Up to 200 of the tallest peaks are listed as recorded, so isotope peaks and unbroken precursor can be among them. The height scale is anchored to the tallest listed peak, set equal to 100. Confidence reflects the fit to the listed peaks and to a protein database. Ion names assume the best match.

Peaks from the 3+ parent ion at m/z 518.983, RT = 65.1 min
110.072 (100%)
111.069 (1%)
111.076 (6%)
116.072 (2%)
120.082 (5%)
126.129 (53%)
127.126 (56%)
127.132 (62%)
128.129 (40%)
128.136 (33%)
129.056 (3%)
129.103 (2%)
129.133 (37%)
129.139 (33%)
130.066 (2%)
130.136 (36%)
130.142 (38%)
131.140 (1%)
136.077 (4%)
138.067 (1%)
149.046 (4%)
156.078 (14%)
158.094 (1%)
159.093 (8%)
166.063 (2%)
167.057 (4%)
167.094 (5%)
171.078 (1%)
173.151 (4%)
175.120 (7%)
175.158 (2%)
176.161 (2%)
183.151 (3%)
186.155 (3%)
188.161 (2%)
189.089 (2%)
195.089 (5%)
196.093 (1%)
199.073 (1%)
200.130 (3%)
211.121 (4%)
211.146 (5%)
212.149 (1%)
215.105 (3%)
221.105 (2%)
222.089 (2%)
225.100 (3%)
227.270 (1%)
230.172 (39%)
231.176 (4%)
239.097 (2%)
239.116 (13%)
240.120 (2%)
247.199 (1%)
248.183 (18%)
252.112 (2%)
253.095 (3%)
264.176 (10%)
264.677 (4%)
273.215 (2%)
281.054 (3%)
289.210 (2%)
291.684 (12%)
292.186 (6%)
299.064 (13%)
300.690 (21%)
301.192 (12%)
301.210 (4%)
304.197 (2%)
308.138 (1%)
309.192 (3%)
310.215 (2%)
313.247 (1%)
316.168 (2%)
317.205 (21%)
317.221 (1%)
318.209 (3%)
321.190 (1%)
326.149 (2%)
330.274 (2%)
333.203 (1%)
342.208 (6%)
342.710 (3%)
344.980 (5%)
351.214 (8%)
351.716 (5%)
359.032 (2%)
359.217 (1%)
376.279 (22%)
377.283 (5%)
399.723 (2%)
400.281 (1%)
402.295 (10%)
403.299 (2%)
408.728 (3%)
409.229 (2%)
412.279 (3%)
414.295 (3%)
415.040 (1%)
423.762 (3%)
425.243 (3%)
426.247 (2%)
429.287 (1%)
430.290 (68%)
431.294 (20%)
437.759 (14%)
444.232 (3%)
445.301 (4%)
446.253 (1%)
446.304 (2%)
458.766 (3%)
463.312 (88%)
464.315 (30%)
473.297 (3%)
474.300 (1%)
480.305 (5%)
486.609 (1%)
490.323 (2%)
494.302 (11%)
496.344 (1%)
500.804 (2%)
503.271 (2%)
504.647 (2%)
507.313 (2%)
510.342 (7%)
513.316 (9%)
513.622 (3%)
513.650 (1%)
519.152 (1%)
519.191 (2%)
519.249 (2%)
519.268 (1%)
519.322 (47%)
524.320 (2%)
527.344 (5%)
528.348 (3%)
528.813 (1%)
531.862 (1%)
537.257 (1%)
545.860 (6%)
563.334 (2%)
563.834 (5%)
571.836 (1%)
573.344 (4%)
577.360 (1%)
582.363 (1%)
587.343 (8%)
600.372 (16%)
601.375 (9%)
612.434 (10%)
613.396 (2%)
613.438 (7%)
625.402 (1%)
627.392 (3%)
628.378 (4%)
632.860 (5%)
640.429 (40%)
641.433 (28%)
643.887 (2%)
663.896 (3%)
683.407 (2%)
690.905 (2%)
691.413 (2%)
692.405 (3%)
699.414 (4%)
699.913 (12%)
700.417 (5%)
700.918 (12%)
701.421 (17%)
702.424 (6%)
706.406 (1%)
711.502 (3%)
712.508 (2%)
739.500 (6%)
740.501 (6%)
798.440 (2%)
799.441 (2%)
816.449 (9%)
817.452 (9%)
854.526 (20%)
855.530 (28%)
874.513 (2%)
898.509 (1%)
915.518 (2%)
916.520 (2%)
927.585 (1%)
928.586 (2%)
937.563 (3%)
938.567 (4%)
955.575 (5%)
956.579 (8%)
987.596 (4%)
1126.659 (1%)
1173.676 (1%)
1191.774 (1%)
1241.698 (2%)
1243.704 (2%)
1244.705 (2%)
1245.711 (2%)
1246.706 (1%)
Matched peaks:
376.28 → y1+
463.31 → y2+
600.37 → y3+
300.69 → y3++
701.42 → y4+
351.21 → y4++
816.45 → y5+
408.73 → y5++
915.52 → y6+
563.33 → y8++
317.21 → b1+
430.29 → b2+
527.34 → b3+
640.43 → b4+
739.50 → b5+
854.53 → b6+
955.58 → b7+
445.30 → y2-H2O+
582.36 → y3-H2O+
291.68 → y3-H2O++
683.41 → y4-H2O+
342.21 → y4-H2O++
798.44 → y5-H2O+
399.72 → y5-H2O++
412.28 → b2-H2O+
937.56 → b7-H2O+
289.21 → a1+
402.30 → a2+
612.43 → a4+
711.50 → a5+
927.59 → a7+
183.15 → int(LP-CO)
211.12 → int(TH-CO)
211.15 → int(LP)
215.11 → int(VD)
221.11 → int(TH-H2O)
225.10 → int(HS)
239.12 → int(TH)
308.14 → int(THS-H2O)
310.22 → int(PLV)
326.15 → int(THS)
425.24 → int(PLVD)
110.07 → imm H
230.17 → cleaved tag
126.13 → reporter
127.13 → reporter
127.13 → reporter
128.13 → reporter
128.14 → reporter
129.13 → reporter
129.14 → reporter
130.14 → reporter
130.14 → reporter
131.14 → reporter
111.08 → imm H M+1
212.15 → int(LP) M+1
231.18 → cleaved tag M+1
240.12 → int(TH) M+1
292.19 → y3-H2O++ M+1
301.19 → y3++ M+1
318.21 → b1+ M+1
342.71 → y4-H2O++ M+1
351.72 → y4++ M+1
377.28 → y1+ M+1
403.30 → a2+ M+1
409.23 → y5++ M+1
426.25 → int(PLVD) M+1
431.29 → b2+ M+1
446.30 → y2-H2O+ M+1
464.32 → y2+ M+1
528.35 → b3+ M+1
601.38 → y3+ M+1
613.44 → a4+ M+1
641.43 → b4+ M+1
702.42 → y4+ M+1
712.51 → a5+ M+1
799.44 → y5-H2O+ M+1
817.45 → y5+ M+1
916.52 → y6+ M+1
Best match: (tmt)-SLPLVDTHSK(tmt)
Confidence: very strong
Mods: a TMT 6/10/11-plex tag on the N-terminus and a TMT 6/10/11-plex tag on K10
Share of listed intensity explained: 71%
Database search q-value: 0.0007
From protein: Vimentin (VIM, P08670)
Observed mass: 1553.927 Da
Peptide ends: one end was not made by the enzyme

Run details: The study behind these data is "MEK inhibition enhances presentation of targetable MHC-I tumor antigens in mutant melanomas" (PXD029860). The sample was taken from Homo sapiens. The study asks how MEK inhibition changes the repertoire of MHC-I-presented peptides in NRAS or BRAF mutant melanoma cell lines. Quantitative immunopeptidomics, with ubiquitination and protein expression profiling, compared MEK inhibitor-treated cells with controls to find upregulated tumor antigens that can then be targeted with pMHC-specific T cell engagers and antibody drug conjugates. MHC-I peptide immunoprecipitation from melanoma cell lines treated with MEK inhibitors (binimetinib or trametinib), multiplexed quantitative LC-MS/MS on Orbitrap Q Exactive HF-X or Orbitrap Exploris 480. Conditions of this sample: strain: SK-MEL-28; material: melanoma cells. The peptides come from proteins digested with trypsin. MS instrument: Orbitrap Exploris 480 | fragmentation: HCD.